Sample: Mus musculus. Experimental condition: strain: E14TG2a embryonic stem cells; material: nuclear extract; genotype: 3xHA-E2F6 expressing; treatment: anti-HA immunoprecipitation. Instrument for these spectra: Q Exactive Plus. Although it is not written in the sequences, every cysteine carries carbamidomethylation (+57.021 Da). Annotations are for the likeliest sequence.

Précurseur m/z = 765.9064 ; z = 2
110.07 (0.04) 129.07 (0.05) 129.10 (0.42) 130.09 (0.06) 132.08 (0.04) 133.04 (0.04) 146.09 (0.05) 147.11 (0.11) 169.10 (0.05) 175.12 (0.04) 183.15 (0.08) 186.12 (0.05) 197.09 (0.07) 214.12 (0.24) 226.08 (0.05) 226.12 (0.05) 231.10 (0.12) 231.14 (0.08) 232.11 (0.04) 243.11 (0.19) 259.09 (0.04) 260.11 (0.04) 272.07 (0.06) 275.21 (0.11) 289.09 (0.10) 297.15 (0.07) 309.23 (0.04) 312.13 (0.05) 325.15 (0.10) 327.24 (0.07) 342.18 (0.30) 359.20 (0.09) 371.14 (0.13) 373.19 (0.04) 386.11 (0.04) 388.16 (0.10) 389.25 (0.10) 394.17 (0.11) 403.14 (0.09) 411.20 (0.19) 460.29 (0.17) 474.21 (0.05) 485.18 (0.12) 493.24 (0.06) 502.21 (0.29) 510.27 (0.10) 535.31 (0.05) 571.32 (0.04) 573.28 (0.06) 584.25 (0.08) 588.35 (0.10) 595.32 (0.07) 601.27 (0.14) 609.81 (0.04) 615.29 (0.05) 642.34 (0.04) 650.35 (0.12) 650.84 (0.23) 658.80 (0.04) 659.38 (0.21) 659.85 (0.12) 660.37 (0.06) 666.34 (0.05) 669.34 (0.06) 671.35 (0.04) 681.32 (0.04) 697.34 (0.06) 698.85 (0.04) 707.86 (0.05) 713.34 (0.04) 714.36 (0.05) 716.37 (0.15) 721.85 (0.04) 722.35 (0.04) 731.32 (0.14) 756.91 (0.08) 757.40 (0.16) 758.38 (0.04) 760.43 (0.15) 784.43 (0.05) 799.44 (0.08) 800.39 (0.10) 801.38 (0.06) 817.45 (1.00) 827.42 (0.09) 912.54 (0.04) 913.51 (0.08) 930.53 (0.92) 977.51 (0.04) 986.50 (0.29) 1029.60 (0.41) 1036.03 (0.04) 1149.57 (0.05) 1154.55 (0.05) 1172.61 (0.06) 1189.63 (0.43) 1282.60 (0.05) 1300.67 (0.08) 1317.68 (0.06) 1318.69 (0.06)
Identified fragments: y1 = 147.11; y2 = 275.21; y3 = 389.25; y4 = 460.29; y5 = 588.35; y6 = 659.38; y7 = 760.43; y8 = 817.45; y9 = 930.53; y10 = 1029.60; y11 = 1189.63; y11^2+ = 595.32; y12 = 1317.68; y13^2+ = 716.37; b2 = 214.12; b3 = 342.18; b4 = 502.21; b5 = 601.27; b6 = 714.36; y1-18 = 129.10; y1-17 = 130.09; y5-17 = 571.32; y8-18 = 799.44; y9-17 = 913.51; y11-17 = 1172.61; y12-17 = 1300.67; y12-18^2+ = 650.35; y12-17^2+ = 650.84; y13-17^2+ = 707.86; b2-17 = 197.09; b3-17 = 325.15; b4-17 = 485.18; b5-17 = 584.25; b6-17 = 697.34; a2 = 186.12; a4 = 474.21; a5 = 573.28; internal-CV-28 = 232.11; internal-NQ = 243.11; internal-CV = 260.11; internal-QC = 289.09; internal-CVI = 373.19; internal-QCV = 388.16; internal-NQC = 403.14; Imm-C(cam) = 133.04; y6 isotope = 660.37; y12 isotope = 1318.69
Match: VNQCVIGTAQANKK
Confidence in the match: high
Modifications: only the fixed ones | Chemical formula: C63H111N21O21S | Calculated mass: 1529.7984 Da | Mass error: -0.1 ppm | Protein match: Kinesin-like protein KIFC1 (Kifc1, Q9QWT9) | Organism: Mus musculus | Measured neutral mass: 1529.798 Da | Order not fixed by the main ion series: none